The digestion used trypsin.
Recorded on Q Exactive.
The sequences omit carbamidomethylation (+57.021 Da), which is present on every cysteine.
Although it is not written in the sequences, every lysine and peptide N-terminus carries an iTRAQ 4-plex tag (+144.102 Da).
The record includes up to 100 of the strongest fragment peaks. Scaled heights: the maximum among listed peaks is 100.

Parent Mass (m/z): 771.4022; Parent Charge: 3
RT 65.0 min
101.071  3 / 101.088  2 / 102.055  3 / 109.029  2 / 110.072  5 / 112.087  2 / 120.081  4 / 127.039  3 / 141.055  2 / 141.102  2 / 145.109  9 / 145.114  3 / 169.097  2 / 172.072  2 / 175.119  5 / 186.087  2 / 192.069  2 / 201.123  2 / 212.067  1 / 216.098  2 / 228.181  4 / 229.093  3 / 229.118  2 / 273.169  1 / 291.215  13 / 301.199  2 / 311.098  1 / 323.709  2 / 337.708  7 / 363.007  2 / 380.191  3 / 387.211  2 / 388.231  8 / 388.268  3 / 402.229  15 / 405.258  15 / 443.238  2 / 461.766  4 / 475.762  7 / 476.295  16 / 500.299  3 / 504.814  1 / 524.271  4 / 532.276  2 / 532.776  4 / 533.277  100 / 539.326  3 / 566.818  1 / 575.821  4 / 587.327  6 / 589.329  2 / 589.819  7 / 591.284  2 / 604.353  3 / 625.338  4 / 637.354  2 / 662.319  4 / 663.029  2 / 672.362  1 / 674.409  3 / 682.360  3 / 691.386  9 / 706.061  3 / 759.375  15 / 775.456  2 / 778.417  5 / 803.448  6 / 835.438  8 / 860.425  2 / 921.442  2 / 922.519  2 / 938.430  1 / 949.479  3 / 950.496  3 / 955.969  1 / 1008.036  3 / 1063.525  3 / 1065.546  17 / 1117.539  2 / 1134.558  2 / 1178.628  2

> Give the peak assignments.
y1 291.22; y2 405.26; y3 476.30; y4 604.35; y5 691.39; y6 778.42; y7 835.44; y8 949.48; y9 1063.53; y10 1134.56; b3 674.41; b3++ 337.71; b4 803.45; b4++ 402.23; b5++ 475.76; b6 1065.55; b6++ 533.28; b7 1178.63; b7++ 589.82; b8++ 625.34; b9++ 682.36; y2-NH3 388.23; y4-NH3 587.33; y10-NH3 1117.54; b6-H2O++ 524.27; b11-NH3++ 759.38; a4 775.46; internal NG 172.07; internal AN 186.09; internal DI-CO 201.12; internal SQ 216.10; internal NN 229.09; internal DI 229.12; Q immonium 101.07; E immonium 102.06; F immonium 120.08; tag ion 145.11

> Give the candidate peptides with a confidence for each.
KQEEFDIANNGSSQANK [99%]